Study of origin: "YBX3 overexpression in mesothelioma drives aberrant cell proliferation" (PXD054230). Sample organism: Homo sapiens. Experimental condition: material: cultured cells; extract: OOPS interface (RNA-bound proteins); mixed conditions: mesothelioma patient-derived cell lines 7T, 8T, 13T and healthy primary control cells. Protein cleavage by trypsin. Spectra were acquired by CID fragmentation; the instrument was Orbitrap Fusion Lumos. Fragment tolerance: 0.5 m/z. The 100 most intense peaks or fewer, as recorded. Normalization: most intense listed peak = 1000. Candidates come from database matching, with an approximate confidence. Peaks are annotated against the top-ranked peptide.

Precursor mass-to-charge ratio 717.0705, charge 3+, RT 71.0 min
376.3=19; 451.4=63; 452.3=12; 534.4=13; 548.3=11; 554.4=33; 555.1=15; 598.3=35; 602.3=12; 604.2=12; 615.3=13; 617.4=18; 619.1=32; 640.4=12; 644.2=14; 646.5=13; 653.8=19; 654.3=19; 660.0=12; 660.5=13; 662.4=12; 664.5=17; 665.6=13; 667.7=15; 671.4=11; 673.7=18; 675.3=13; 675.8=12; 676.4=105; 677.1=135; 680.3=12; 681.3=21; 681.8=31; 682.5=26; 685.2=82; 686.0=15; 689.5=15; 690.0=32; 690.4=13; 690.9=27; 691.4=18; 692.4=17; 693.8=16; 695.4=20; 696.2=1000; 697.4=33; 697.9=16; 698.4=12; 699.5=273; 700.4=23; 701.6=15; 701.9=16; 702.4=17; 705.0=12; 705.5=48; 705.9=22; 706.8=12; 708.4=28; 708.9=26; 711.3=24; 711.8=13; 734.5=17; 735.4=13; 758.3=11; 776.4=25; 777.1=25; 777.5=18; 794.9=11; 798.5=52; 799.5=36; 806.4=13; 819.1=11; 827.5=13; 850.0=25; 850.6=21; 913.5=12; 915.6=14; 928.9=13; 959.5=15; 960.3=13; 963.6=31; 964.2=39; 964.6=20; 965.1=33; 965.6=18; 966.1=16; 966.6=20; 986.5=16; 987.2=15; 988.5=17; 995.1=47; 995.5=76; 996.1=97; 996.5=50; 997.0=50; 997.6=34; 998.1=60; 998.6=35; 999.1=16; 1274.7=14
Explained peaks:
ion	m/z
y1	451.4
y2	598.3
y4	798.5
b4^2	554.4
b5^2	619.1
b6^2	676.4
b8^2	776.4
y1 iso1	452.3
First choice: (tmtpro)-QK(tmtpro)LEEDAEM(ox)K(tmtpro) (prob. 90%)
Calculated monoisotopic mass: 2148.1918 Da
Precursor error: -1.0 ppm
From protein: Lupus La protein (SSB, P05455)
Protein positions: 215-224
Organism: Homo sapiens
Observed mass: 2148.190 Da
Order not shown by the fragments: Q1-E4, A7-E8